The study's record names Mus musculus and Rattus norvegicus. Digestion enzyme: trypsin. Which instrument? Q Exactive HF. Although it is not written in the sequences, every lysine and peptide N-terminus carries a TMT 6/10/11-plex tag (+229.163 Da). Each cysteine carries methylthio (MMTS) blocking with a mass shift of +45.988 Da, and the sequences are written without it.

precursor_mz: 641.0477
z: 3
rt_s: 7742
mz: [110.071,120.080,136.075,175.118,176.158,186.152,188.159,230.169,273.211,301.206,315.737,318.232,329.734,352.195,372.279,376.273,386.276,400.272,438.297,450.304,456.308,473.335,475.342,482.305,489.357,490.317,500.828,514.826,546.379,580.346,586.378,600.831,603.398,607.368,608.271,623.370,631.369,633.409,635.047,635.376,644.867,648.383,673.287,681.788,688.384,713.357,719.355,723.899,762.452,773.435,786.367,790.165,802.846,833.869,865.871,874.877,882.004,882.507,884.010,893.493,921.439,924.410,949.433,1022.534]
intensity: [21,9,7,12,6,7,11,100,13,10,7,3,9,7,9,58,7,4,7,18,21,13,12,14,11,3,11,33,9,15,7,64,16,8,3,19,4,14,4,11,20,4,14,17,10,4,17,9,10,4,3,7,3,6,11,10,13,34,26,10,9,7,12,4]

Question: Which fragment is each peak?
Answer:
376.273	y1+
475.342	y2+
546.379	y3+
633.409	y4+
762.452	y5+
893.493	y6+
1022.534	y7+
301.206	b1+
329.734	b2++
386.276	b3++
450.304	b4++
514.826	b5++
580.346	b6++
644.867	b7++
688.384	b8++
723.899	b9++
773.435	b10++
273.211	a1+
635.047	p-H2O+++
635.376	p-NH3+++
230.169	tag ion

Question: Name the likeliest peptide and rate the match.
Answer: {"AKLQEMESAVK": 0.99}

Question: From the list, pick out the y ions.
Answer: y1, y2, y3, y4, y5, y6 and y7.

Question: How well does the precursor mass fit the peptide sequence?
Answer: Theory gives m/z 641.0514; the error is then -5.7 ppm.

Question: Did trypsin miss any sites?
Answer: Total missed: 1 (after K2).